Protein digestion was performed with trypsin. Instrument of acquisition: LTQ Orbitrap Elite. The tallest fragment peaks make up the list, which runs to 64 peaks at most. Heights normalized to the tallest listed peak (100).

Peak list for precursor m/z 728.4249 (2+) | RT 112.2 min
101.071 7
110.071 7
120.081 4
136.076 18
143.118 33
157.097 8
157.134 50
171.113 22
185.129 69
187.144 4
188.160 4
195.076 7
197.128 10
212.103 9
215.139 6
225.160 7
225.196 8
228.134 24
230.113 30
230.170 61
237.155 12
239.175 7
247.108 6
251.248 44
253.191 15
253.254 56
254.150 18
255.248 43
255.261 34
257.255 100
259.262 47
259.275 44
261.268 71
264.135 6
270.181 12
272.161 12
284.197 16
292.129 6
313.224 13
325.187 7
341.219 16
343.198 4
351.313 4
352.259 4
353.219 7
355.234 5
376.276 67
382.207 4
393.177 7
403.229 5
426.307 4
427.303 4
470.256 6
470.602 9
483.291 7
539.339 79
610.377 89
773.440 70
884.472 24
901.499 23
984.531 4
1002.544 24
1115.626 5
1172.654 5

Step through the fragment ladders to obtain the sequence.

The neutral mass is 1454.835 Da for the 2+ precursor at m/z 728.4249.

Reading from the C-terminal end, the y series starts at water plus a proton (19.018):
y1 376.276: +357.258 = K(+229.16)
y2 539.339: +163.063 = Y
y3 610.377: +71.038 = A
y4 773.440: +163.063 = Y
y5 901.499: +128.059 = Q
y6 1002.544: +101.045 = T
y7 1115.626: +113.082 = L/I
y8 1172.654: +57.028 = G
Intact peptide (MH+) less the final y ion: 283.19 = a gap, left open

Series: b; read from: N-terminus; start: a proton (1.007):
b2 185.129: +184.122 = a gap that fits A + L/I (order open)
b3 284.197: +99.068 = V
b4 341.219: +57.022 = G

These singly charged ions give only part of the sequence: [184.122]VGLTQYAYK[TMT6plex]. L stands for leucine or isoleucine, which have the same mass.

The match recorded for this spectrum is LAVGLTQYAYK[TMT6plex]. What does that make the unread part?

184.122: LA, 184.121 by calculation
The whole peptide comes to 1454.834 Da, against 1454.835 measured.

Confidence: confident
Ion assignments: 610.38 (y3), 539.34 (y2), 773.44 (y4), 185.13 (b2), 376.28 (y1), 230.17 (cleaved tag), 157.13 (a2), 228.13 (AVG internal), 884.47 (y5-NH3), 1002.54 (y6), 901.50 (y5), 254.15 (GLT-H2O internal), 136.08 (Y immonium), 341.22 (b4), 284.20 (b3), 313.22 (a4), 270.18 (VGL internal), 272.16 (GLT internal), 393.18 (TQY internal), 325.19 (LTQ-H2O internal), 101.07 (Q immonium), 1172.65 (y8), 1115.63 (y7), 343.20 (LTQ internal), 984.53 (y6-H2O)